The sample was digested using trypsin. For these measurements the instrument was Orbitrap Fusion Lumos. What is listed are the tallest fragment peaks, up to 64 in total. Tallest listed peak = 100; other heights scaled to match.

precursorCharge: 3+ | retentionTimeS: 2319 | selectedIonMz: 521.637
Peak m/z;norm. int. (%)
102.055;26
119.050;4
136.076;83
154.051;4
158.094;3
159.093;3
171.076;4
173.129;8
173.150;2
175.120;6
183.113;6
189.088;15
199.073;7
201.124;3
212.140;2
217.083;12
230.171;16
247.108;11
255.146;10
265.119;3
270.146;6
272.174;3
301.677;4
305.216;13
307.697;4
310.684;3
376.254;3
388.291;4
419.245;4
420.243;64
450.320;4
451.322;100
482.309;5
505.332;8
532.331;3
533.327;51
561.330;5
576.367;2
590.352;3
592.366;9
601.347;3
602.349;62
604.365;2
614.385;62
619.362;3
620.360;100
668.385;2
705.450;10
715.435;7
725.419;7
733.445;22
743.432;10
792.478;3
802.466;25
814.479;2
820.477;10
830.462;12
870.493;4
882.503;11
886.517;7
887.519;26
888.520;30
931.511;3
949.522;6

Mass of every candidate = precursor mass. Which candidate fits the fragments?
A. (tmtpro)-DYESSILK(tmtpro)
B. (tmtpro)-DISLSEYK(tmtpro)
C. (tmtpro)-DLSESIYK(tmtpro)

(B)
The counts of b and y ions that match are 2 for A, 11 for B and 7 for C.

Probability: 0.99
Ion assignments: 102.055: Imm-E; 136.076: Imm-Y; 173.129: internal-IS-CO; 183.113: internal-IS-H2O; 189.088: internal-SE-CO; 199.073: internal-SE-H2O; 201.124: internal-IS; 217.083: internal-SE; 305.216: intact tag; 307.697: y(2)++; 420.243: b(1); 451.322: y(1); 505.332: a(2); 533.327: b(2); 592.366: a(3); 602.349: b(3)-H2O; 614.385: y(2); 620.360: b(3); 705.450: a(4); 715.435: b(4)-H2O; 725.419: y(3)-H2O; 733.445: b(4); 743.432: y(3); 792.478: a(5); 802.466: b(5)-H2O; 820.477: b(5); 830.462: y(4); 931.511: b(6)-H2O; 949.522: b(6)